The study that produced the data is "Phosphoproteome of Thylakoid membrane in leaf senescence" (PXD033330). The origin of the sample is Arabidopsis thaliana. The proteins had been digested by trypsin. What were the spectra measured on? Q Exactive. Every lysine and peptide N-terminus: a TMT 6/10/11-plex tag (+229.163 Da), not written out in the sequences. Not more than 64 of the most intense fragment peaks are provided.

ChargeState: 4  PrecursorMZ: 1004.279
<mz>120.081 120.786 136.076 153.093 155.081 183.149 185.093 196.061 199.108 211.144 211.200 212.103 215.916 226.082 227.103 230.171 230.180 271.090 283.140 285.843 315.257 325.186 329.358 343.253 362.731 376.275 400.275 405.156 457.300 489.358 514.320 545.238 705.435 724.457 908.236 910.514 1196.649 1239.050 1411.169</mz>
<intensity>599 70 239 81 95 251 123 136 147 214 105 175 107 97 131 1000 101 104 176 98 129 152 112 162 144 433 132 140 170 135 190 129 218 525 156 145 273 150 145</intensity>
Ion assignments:
376.275 → y1
489.358 → y2
705.435 → y4
343.253 → b1
400.275 → b2
457.300 → b3
514.320 → b4
724.457 → b6
910.514 → b8
315.257 → a1
155.081 → GP internal
183.149 → PL-CO internal
199.108 → PE-CO internal
211.144 → PL internal
212.103 → GGP internal
227.103 → PE internal
283.140 → PGGA internal
325.186 → PLN internal
545.238 → PGGAFD internal
120.081 → imm F
136.076 → imm Y
230.171 → intact tag
Interpretation: IGGGPLGEGLDPLYPGGAFDPLNLAEDPEAFSELK
Chance of being right: 0.90
Formula: C178[13C]8H283N39[15N]2O57; Calculated mass: 4013.0716 Da; Share of listed intensity explained: 72%; Bond coverage: 9 of 34; Measured neutral mass: 4013.087 Da